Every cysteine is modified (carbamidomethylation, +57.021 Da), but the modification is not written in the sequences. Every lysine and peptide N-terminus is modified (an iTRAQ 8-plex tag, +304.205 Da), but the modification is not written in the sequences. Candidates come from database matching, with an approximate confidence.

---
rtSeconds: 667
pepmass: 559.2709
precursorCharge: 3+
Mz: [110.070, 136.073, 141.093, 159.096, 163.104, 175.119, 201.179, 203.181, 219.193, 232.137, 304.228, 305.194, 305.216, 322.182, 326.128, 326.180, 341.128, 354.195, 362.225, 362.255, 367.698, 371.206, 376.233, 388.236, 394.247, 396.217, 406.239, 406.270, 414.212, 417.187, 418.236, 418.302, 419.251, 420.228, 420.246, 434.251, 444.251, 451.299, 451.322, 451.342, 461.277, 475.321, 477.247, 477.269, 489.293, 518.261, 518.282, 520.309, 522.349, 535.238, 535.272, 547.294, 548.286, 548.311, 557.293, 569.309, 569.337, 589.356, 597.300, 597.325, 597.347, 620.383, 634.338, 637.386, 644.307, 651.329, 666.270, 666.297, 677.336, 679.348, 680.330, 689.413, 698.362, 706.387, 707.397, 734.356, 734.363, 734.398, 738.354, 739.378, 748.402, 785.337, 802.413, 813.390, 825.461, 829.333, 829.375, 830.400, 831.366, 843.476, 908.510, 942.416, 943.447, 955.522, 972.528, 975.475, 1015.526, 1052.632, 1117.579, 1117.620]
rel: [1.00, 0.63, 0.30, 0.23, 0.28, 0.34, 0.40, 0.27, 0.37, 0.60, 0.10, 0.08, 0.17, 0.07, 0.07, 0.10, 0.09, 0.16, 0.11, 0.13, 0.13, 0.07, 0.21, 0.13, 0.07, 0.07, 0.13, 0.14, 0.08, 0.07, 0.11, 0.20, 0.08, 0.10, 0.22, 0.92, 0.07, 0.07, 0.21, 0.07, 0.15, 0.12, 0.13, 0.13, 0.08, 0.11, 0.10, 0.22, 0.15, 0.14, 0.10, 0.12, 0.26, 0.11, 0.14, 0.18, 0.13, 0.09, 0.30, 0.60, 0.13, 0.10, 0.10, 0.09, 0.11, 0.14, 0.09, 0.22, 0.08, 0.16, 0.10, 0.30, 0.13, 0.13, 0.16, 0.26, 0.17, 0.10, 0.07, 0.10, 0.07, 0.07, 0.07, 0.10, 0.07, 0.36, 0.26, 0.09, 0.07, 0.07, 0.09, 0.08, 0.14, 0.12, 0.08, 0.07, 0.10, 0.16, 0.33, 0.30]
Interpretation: EYHIYMTSDGR (confidence 0.95)
Mods: only the fixed ones
Chemical formula: C66[13C]7H110N19[15N]O23S
Theoretical neutral mass: 1674.7979 Da
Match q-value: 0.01
Ion assignments: 110.070 [Imm-H], 434.251 [b1], 597.325 [b2], 232.137 [y2], 175.119 [y1], 666.297 [y6], 734.363 [b3], 535.238 [y5], 706.387 [a3], 367.698 [b3 2+], 414.212 [internal YHI]

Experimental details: Source organism: Arachis hypogaea. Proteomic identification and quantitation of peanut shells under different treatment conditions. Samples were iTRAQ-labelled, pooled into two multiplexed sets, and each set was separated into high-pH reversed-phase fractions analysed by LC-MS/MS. Recorded for this sample: run type: fraction series; material: shell; extract: high-pH reversed-phase peptide fraction; itraq channels: mixed treatment conditions. Protein digestion was performed with trypsin. Spectra from TripleTOF 5600.